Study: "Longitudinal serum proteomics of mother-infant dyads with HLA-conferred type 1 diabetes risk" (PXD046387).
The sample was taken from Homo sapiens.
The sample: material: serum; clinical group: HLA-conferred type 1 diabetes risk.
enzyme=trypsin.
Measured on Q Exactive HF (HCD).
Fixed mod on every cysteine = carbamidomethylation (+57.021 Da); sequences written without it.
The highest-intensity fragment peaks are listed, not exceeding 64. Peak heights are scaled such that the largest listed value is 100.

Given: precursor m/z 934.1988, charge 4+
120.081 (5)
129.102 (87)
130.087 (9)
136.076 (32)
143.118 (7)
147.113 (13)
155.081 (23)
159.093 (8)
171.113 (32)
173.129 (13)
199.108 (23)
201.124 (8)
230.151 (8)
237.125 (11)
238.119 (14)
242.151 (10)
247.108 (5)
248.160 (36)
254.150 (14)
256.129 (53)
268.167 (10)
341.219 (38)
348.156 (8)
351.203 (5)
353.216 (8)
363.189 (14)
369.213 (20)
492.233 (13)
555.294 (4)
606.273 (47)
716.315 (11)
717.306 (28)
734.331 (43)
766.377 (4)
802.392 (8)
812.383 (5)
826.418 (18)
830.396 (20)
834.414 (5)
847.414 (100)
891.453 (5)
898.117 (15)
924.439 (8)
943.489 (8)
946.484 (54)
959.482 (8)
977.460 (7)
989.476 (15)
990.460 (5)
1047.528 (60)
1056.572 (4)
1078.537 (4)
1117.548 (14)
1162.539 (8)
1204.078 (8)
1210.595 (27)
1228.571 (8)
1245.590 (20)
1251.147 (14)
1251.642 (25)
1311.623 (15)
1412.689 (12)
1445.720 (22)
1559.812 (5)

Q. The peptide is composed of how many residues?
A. It has 32 residues.

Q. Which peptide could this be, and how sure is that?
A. TPGIWLLHCHVTDHIHAGM(ox)ETTYTVLQNEDTK
Confidence: very high, 99%

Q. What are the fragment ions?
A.
- 129.102: y1-H2O
- 130.087: y1-NH3
- 136.076: immonium Y
- 147.113: y1
- 155.081: internal-PG
- 159.093: immonium W
- 171.113: a2
- 173.129: internal-VT-CO
- 199.108: b2
- 201.124: internal-VT
- 230.151: y2-H2O
- 238.119: b3-H2O
- 242.151: internal-LQ
- 248.160: y2
- 256.129: b3
- 268.167: internal-PGI
- 341.219: a4
- 351.203: b4-H2O
- 363.189: y3
- 369.213: b4
- 492.233: y4
- 555.294: b5
- 606.273: y5
- 716.315: y6-H2O
- 717.306: y6-NH3
- 734.331: y6
- 830.396: y7-NH3
- 834.414: b14++
- 847.414: y7
- 946.484: y8
- 959.482: b16++
- 1047.528: y9
- 1078.537: b9
- 1210.595: y10
- 1412.689: y12

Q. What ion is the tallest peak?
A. Identity of m/z 847.414: y7 - the last 7 residues (LQNEDTK), charge 1+.

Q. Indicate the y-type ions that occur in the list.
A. y1, y2, y3, y4, y5, y6, y7, y8, y9, y10 and y12.

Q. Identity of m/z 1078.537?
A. The peak at m/z 1078.537 comes from b9, that is, the first 9 residues (TPGIWLLHC), charge 1+.